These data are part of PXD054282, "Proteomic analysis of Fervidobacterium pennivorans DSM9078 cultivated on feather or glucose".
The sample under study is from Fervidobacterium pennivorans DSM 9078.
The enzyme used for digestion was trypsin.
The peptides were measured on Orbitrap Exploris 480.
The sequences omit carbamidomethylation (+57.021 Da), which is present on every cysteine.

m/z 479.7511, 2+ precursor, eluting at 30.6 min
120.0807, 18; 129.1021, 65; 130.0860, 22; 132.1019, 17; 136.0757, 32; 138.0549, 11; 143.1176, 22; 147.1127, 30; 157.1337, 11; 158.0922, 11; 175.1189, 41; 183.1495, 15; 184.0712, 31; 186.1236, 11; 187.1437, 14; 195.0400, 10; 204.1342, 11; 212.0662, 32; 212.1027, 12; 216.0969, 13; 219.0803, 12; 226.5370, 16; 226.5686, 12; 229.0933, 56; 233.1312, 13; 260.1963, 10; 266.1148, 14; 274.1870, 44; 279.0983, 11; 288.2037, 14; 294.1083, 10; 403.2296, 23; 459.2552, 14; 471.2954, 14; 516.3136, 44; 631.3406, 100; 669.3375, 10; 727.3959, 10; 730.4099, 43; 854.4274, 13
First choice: NNVDIEVR
Assignment confidence: very strong, 99%
Calculated mass: 957.4880 Da
Precursor mass error: -0.3 ppm
Intensity explained: 43%
Bonds covered: 6 of 7
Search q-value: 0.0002
Precursor neutral mass: 957.488 Da
Residues the ladder does not order: none
Interpreted peaks:
120.0807, 18 "?"; 129.1021, 65 "?"; 130.0860, 22 "?"; 132.1019, 17 "?"; 136.0757, 32 "?"; 138.0549, 11 "?"; 143.1176, 22 "?"; 147.1127, 30 "?"; 157.1337, 11 "?"; 158.0922, 11 "y1-NH3"; 175.1189, 41 "y1"; 183.1495, 15 "?"; 184.0712, 31 "?"; 186.1236, 11 "?"; 187.1437, 14 "?"; 195.0400, 10 "?"; 204.1342, 11 "?"; 212.0662, 32 "b2-NH3"; 212.1027, 12 "?"; 216.0969, 13 "?"; 219.0803, 12 "?"; 226.5370, 16 "?"; 226.5686, 12 "?"; 229.0933, 56 "b2"; 233.1312, 13 "?"; 260.1963, 10 "?"; 266.1148, 14 "?"; 274.1870, 44 "y2"; 279.0983, 11 "?"; 288.2037, 14 "?"; 294.1083, 10 "?"; 403.2296, 23 "y3"; 459.2552, 14 "?"; 471.2954, 14 "?"; 516.3136, 44 "y4"; 631.3406, 100 "y5"; 669.3375, 10 "?"; 727.3959, 10 "?"; 730.4099, 43 "y6"; 854.4274, 13 "?"